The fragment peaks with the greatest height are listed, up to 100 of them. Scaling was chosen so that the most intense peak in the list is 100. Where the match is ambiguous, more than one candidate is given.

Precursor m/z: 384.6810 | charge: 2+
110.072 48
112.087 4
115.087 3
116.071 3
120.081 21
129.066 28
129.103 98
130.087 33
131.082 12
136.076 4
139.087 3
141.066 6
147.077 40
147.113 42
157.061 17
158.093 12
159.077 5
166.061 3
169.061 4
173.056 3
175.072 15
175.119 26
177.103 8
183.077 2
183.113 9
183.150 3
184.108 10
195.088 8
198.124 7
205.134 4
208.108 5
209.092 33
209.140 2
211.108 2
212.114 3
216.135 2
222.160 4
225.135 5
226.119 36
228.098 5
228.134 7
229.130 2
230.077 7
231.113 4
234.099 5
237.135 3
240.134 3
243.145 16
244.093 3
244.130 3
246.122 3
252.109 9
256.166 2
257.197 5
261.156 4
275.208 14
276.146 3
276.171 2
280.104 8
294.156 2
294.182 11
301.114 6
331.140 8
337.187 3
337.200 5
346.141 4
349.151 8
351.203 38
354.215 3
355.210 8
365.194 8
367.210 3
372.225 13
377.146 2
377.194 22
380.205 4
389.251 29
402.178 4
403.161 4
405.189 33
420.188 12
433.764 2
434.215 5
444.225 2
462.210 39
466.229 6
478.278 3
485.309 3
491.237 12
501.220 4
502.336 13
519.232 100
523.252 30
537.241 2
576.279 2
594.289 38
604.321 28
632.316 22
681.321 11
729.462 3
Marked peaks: {"147.113": "y1", "294.182": "y2", "351.203": "y3", "466.229": "y4", "523.252": "y5", "594.289": "y6", "681.321": "y7", "175.072": "b2", "129.103": "y1-H2O", "130.087": "y1-NH3", "276.171": "y2-H2O", "576.279": "y6-H2O", "157.061": "b2-H2O", "228.098": "b3-H2O", "147.077": "a2", "230.077": "int GDG", "244.093": "int AGD", "301.114": "int AGDG", "377.146": "int GDGF", "120.081": "immonium F"}
What it could be:
#1 SSAGDGFK	very strong, 99%
Modified residues: none | Calculated mass: 767.3450 Da | Precursor mass error: +3.2 ppm | Intensity explained: 34% | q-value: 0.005 | Species: Mus musculus | Precursor neutral mass: 767.347 Da | Specificity: one end was not made by the enzyme | Order taken from the database: none

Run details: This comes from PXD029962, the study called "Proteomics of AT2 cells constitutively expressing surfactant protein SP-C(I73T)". Sample: Mus musculus. Sample details: strain: C57BL/6J; material: isolated lung alveolar type 2 cells; genotype: Sftpc I73T knock-in (I73T/CreERT). The sample was digested using trypsin. Note that the data were acquired on Q Exactive HF with HCD fragmentation.